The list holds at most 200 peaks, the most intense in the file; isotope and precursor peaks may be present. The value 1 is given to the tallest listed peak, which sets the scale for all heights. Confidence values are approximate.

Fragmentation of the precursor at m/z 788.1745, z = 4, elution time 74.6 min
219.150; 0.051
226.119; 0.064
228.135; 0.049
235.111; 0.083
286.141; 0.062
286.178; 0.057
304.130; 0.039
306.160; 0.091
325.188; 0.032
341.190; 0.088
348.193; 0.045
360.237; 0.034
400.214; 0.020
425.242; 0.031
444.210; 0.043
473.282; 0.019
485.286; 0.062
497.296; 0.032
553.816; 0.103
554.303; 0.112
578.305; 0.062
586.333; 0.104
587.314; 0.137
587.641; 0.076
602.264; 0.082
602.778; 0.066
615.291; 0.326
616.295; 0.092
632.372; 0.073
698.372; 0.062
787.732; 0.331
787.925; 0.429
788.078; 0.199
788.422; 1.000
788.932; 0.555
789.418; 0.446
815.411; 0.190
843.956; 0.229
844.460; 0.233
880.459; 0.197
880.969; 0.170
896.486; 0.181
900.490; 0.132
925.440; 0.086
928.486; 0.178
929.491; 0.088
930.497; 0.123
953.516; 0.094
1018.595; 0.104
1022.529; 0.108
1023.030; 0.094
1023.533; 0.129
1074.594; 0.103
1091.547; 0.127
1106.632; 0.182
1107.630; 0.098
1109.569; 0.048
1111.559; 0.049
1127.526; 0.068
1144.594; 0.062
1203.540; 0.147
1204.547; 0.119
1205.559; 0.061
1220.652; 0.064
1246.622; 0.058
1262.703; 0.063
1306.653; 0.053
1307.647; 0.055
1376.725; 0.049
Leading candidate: RVFGTHTTQKELFDVVANPLVDDLIHGK
Probability correct: 0.90
Monoisotopic mass: 3148.6669 Da
Mass error: +0.6 ppm
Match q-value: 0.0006
Protein's organism: Mus musculus
Precursor neutral mass: 3148.669 Da
Stretches of unproven order: R1-H6, T8-V15, V16-A17, P19-L20, V21-D22, D23-I25, H26-K28
What each peak is:
m/z 228.135: y6³⁺
m/z 325.188: int. NPL
m/z 341.190: y3
m/z 400.214: b7²⁺
m/z 425.242: int. PLVD
m/z 553.816: y10²⁺
m/z 587.314: b15³⁺
m/z 698.372: b6
m/z 880.459: b15²⁺
m/z 896.486: y8
m/z 1022.529: b18²⁺
m/z 1023.030: b18²⁺ M+1
m/z 1023.533: b18²⁺ M+2
m/z 1106.632: y10
m/z 1107.630: y10 M+1
m/z 1220.652: y11

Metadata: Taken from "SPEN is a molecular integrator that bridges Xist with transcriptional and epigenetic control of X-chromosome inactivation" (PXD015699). The sample comes from Mus musculus. Recorded for this sample: material: nuclear extract; extract: GFP-trap immunoprecipitate. Digest: trypsin. Spectra were recorded on Q Exactive HF-X using HCD fragmentation.